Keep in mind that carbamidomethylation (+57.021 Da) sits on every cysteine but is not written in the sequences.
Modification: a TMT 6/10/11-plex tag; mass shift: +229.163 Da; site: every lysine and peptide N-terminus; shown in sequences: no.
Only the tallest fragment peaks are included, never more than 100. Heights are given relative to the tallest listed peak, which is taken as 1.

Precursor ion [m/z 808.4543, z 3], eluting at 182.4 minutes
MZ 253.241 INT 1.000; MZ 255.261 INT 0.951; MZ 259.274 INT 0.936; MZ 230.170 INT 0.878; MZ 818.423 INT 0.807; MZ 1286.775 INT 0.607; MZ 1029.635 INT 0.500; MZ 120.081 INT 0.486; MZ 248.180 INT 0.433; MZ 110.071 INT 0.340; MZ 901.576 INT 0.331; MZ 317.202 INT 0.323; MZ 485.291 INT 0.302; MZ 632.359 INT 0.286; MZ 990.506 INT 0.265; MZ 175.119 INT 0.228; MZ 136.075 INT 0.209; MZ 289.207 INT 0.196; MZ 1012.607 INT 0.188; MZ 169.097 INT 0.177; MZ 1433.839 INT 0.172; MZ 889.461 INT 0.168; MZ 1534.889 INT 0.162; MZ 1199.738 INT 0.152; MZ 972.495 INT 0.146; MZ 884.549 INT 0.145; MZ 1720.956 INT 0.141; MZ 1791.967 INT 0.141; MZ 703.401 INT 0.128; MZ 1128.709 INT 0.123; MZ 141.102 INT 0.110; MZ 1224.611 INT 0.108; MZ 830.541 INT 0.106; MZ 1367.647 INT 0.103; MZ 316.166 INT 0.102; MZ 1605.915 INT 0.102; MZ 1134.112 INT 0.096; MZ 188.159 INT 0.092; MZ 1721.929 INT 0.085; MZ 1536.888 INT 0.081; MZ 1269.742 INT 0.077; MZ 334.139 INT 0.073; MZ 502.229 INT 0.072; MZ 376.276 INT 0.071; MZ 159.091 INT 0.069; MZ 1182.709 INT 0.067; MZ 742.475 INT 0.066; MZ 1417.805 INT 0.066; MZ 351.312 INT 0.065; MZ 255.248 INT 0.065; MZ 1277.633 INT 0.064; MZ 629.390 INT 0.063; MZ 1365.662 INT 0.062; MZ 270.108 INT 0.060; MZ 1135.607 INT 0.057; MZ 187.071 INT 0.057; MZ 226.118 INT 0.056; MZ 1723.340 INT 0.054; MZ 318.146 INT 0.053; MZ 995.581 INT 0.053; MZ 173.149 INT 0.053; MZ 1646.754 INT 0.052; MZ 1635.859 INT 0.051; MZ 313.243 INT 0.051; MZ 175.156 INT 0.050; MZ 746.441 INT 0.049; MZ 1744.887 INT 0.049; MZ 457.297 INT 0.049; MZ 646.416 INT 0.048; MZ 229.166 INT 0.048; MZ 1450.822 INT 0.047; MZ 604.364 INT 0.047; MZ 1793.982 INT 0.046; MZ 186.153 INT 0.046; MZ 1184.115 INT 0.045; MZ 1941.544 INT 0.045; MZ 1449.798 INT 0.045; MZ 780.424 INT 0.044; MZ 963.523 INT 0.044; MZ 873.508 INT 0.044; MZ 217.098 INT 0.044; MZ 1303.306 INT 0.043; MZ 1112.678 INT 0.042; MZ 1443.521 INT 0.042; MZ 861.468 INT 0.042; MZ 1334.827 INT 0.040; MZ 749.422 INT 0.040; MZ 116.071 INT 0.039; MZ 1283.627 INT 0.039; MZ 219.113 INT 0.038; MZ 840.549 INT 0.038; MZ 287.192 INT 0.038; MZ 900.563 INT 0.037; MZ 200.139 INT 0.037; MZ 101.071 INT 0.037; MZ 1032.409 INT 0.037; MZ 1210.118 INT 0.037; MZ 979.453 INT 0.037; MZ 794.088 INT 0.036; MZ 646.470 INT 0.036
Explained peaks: 101.071: Q immonium | 120.081: F immonium | 141.102: int PA-CO | 169.097: int PA | 175.119: y1 | 187.071: int AD | 219.113: int AF | 230.170: cleaved tag | 289.207: a1 | 316.166: int PAF | 317.202: b1 | 334.139: int FAD | 457.297: a3 | 485.291: b3 | 502.229: int PAFAD | 604.364: a4 | 629.390: y3-NH3 | 632.359: b4 | 646.416: y3 | 703.401: b5 | 742.475: y4-NH3 | 818.423: b6 | 830.541: y5 | 861.468: a7 | 884.549: y6-NH3 | 889.461: b7 | 901.576: y6 | 972.495: b8-H2O | 990.506: b8 | 1012.607: y7-NH3 | 1029.635: y7 | 1128.709: y8 | 1182.709: y9-NH3 | 1199.738: y9 | 1224.611: b10 | 1269.742: y10-NH3 | 1277.633: b11-H2O | 1286.775: y10 | 1433.839: y11 | 1534.889: y12 | 1605.915: y13 | 1720.956: y14
Shortlist:
* SPAFADATFSAVQAALNKR, 99%
Modified residues: only the fixed ones
Molecular formula: C103[13C]8H177N27[15N]2O31
Calculated mass: 2422.3374 Da
Error: +1.5 ppm
Backbone bonds with an ion: 15 of 18
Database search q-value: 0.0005
Organism: Mytilus galloprovincialis
Measured neutral mass: 2422.341 Da
Residues whose order the peaks leave open: P2-A3, A15-L16, N17-K18

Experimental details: The material is from Mytilus galloprovincialis. Experimental condition: run type: fraction series; material: gills; mixed conditions: control, solvent control (acetone) and TDCPP 10 µg/L at 7 and 28 days; extract: high pH reversed-phase peptide fraction; fraction: fraction 8. The digesting enzyme was trypsin. Instrument | LTQ Orbitrap Elite.